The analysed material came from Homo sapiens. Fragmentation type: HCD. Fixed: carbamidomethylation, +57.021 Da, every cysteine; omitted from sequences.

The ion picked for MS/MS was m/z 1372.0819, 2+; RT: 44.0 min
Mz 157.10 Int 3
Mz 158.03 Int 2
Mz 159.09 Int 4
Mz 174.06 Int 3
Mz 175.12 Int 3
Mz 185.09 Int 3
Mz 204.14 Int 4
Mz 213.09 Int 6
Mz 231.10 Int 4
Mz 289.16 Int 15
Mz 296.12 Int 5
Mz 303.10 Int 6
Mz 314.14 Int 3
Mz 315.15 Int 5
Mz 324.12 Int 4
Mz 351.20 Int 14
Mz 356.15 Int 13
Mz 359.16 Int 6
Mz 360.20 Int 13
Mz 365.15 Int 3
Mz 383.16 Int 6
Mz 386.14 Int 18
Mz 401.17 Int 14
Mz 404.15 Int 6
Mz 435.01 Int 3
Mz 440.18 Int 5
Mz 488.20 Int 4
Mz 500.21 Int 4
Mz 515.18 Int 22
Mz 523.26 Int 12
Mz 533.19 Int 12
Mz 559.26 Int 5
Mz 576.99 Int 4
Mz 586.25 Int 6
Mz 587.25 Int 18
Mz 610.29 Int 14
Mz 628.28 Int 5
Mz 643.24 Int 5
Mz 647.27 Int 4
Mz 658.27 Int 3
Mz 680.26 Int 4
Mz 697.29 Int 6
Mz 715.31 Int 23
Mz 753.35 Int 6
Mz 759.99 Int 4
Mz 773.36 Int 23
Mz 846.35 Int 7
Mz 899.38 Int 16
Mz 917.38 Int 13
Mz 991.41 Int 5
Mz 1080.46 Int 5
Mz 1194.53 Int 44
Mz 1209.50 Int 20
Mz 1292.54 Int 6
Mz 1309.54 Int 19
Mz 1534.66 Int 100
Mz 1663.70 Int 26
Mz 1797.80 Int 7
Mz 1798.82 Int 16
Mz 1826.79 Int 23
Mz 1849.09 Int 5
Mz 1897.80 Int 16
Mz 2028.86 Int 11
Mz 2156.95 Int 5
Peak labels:
ion	m/z
a2	157.10
immonium W	159.09
y1	175.12
b2	185.09
y3	289.16
int WQ	315.15
y4	360.20
b4-H2O	383.16
b4	401.17
int PSEW	500.21
y5	523.26
b5	587.25
y6	610.29
int PSEWQ	628.28
b6-H2O	697.29
b6	715.31
y7	773.36
b7	846.35
b8-H2O	899.38
b8	917.38
b9	1080.46
b10	1209.50
y13-NH3	1292.54
y13	1309.54
y15	1534.66
y16	1663.70
y17	1826.79
y18	1897.80
y19	2028.86
Peptide call: SPSEWQMAYEPQGGSGYDYSYAGGR
Match probability: 98%
Monoisotopic mass: 2742.1293 Da | Mass error: +7.3 ppm | Matched intensity: 62% | Bonds covered: 15 of 24 | Protein: Heterogeneous nuclear ribonucleoprotein K (HNRNPK, P61978)